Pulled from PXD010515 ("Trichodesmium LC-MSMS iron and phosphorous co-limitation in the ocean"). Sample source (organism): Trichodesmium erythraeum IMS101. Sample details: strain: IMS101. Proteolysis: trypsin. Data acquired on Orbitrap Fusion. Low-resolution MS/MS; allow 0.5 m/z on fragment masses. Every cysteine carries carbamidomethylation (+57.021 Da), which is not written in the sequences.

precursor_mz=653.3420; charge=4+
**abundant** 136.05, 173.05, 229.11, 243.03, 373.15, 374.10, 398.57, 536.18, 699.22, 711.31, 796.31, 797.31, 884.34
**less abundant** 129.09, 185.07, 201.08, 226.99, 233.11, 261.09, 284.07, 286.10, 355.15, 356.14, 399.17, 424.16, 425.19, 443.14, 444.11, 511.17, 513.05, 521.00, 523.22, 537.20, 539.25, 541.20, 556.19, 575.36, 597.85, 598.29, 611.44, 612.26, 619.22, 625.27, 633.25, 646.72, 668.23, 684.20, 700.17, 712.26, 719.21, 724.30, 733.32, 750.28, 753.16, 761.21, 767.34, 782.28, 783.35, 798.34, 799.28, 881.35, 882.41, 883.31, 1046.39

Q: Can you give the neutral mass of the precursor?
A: (m/z − 1.00728) × 4 = 2609.339 Da.

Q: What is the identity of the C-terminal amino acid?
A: Lysine, symbol K.

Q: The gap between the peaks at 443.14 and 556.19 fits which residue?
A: Gap of 113.05 observed, consistent with residue mass 113.08 for leucine or isoleucine (L/I).

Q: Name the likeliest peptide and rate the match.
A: SINQLKPADKGEIAVYSPYYPEK (99%)

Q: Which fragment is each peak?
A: 136.05 is immonium Y | 173.05 is a2 | 201.08 is b2 | 355.15 is y3-H2O | 356.14 is y3-NH3 | 373.15 is y3 | 374.10 is y3 13C | 398.57 is y6++ | 443.14 is b4 | 536.18 is y4 | 537.20 is y4 13C | 539.25 is b5-NH3 | 556.19 is b5 | 699.22 is y5 | 724.30 is b14-H2O++ | 733.32 is b14++ | 796.31 is y6 | 797.31 is y6 13C | 883.31 is y7 | 1046.39 is y8

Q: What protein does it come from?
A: Uncharacterized protein (Tery_2748, Q110Z3), residues 2 to 24.

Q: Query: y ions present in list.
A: y3, y4, y5, y6, y7 and y8.

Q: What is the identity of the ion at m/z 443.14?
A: m/z 443.14 is due to b4, that is, the first 4 residues (SINQ), charge 1+.